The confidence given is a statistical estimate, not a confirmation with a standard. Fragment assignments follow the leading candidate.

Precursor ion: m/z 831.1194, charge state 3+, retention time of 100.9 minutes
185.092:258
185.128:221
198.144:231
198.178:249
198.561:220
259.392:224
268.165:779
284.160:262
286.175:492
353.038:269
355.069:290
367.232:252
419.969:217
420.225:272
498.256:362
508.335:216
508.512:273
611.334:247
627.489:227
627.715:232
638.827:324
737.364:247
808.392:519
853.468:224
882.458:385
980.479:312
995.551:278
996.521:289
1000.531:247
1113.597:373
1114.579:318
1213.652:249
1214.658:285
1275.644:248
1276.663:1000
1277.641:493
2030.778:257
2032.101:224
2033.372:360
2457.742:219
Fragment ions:
498.256: y4
611.334: y5
853.468: y7
1000.531: y8
1114.579: y9
1213.652: y10
882.458: b8
995.551: b9
1214.658: y10 13C
Assignment: LLQDQGLNIPSVVNFQ[+0.9840]IISTYK
Chance of being right: 90%
Alternative assignments: none
Calculated mass: 2490.3370 Da | Bond coverage: 8 of 21 | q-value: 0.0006 | Protein match: Zinc finger CCCH-type antiviral protein 1-like (ZC3HAV1L, Q96H79) | Residues: 221-242 | Organism: Homo sapiens | Neutral mass: 2490.336 Da | Order taken from the database: L1-N8, P10-V12, Q16-I17, S19-K22

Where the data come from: The sample is from Homo sapiens. Proteolysis: trypsin. Peptides were fragmented with HCD and the spectra were recorded on Q Exactive HF-X.